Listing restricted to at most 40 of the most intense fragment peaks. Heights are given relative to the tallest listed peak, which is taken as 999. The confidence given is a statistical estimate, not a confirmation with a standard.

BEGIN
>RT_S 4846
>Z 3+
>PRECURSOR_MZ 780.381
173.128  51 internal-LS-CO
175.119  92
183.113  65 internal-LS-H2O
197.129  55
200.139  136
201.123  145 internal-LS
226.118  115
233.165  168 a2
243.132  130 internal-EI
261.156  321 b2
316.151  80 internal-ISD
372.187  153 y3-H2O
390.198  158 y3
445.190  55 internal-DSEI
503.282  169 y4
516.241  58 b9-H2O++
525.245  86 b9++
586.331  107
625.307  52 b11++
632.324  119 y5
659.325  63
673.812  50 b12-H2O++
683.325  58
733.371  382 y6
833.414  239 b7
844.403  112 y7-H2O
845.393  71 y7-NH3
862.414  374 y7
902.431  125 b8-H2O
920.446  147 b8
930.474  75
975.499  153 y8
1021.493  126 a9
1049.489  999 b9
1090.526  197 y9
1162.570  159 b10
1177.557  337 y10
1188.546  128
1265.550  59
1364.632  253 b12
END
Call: FLSRDVDSEISDLETEIENK (0.99)
Formula: C99H159N25O40
Calculated mass: 2338.1176 Da
Share of listed intensity explained: 86%
Backbone bonds with an ion: 12 of 19
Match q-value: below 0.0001
Observed mass: 2338.121 Da
Residues the ladder does not order: F1-L2, S3-D7, E18-K20

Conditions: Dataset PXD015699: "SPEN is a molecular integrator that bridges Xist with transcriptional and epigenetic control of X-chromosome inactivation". The sample material stems from Mus musculus. Sample details: material: nuclear extract; extract: GFP-trap immunoprecipitate. Proteins were digested with trypsin. Instrument: Q Exactive HF-X; fragmentation: HCD.